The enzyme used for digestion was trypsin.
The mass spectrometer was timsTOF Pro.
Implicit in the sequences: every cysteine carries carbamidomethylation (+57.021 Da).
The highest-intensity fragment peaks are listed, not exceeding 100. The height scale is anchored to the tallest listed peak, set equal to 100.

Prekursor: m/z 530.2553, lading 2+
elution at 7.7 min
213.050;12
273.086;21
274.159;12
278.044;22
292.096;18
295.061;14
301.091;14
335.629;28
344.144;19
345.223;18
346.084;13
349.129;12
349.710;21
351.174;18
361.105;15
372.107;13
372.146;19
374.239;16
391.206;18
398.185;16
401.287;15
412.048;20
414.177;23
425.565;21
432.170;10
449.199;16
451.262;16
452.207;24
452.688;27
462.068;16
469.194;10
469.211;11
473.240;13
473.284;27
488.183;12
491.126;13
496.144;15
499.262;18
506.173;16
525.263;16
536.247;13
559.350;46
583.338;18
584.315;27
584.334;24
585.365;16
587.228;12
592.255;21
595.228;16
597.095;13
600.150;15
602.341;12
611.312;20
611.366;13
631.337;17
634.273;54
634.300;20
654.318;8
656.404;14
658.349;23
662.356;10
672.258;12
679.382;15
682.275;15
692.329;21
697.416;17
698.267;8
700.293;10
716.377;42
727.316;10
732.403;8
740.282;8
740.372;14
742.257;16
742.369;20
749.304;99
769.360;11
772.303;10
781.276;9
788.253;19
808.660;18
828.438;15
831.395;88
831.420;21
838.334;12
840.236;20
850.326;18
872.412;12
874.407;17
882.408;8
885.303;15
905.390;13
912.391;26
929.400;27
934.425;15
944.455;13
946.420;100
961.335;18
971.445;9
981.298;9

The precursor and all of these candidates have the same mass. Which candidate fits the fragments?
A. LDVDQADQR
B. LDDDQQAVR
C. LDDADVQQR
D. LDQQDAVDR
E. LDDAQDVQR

Choice B, LDDDQQAVR. b and y ions matched to peaks: 2 for A, 6 for B, 4 for C, 2 for D and 4 for E.

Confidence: 99%
Labelled peaks:
y3 345.223
y4 473.284
y7 831.395
y8 946.420
b3 344.144
b5 587.228
y5-NH3 584.315
y8-NH3 929.400
b6-NH3 698.267